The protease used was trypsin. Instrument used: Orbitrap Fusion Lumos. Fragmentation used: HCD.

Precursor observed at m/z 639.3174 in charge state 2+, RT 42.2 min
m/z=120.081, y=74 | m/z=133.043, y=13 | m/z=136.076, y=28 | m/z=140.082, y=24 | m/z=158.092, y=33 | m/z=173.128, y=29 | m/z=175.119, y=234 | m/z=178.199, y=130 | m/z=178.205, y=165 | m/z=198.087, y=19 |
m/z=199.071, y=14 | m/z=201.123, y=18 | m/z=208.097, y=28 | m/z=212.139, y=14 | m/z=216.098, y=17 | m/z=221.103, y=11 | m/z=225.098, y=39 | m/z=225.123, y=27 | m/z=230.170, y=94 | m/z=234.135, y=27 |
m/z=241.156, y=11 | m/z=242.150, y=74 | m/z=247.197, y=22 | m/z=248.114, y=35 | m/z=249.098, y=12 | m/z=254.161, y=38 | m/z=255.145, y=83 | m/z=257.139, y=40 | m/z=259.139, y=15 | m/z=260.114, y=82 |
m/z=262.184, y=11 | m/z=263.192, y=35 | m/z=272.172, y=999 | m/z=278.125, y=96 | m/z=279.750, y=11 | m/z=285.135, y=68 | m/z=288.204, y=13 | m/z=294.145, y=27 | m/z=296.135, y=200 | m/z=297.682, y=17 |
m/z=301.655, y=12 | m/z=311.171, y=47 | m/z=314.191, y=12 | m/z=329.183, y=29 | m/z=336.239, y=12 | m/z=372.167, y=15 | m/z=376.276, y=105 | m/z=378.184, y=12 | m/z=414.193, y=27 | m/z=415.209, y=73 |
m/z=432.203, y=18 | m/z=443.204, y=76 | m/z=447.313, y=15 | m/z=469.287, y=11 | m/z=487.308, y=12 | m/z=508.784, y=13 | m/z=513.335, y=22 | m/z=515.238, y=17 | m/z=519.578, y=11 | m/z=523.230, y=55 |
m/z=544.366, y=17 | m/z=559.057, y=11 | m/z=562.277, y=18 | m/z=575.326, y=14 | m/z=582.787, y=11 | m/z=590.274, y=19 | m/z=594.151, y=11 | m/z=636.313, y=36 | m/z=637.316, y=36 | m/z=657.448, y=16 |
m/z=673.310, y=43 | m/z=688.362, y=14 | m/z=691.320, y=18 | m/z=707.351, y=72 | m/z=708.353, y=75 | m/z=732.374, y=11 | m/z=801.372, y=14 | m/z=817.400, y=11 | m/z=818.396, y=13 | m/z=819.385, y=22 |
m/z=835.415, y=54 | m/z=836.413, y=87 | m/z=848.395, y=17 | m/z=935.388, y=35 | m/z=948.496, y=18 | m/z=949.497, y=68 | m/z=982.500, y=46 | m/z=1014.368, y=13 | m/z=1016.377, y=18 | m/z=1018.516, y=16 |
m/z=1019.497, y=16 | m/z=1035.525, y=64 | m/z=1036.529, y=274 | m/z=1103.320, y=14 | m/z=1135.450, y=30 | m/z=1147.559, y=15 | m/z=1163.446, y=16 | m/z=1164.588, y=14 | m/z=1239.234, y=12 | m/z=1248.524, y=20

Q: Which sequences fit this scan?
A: ASHFFTVTDPR
Chance of being right: 99%

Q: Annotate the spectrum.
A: 175.119 = y(1), 272.172 = y(2), 688.362 = y(6), 982.500 = y(8), 296.135 = b(3), 443.204 = b(4), 590.274 = b(5), 691.320 = b(6), 158.092 = y(1)-NH3, 254.161 = y(2)-H2O, 255.145 = y(2)-NH3, 278.125 = b(3)-H2O, 673.310 = b(6)-H2O, 415.209 = a(4), 562.277 = a(5), 173.128 = int(TV-CO), 201.123 = int(TV), 225.098 = int(SH), 257.139 = int(HF-CO), 285.135 = int(HF), 372.167 = int(SHF), 432.203 = int(HFF), 120.081 = imm(F)

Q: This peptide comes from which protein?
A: Sideroflexin-1 (Sfxn1, Q99JR1), residues 25 to 35.

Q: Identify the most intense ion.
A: That's y(2) at m/z 272.172, in other words the last 2 residues (PR), charge 1+.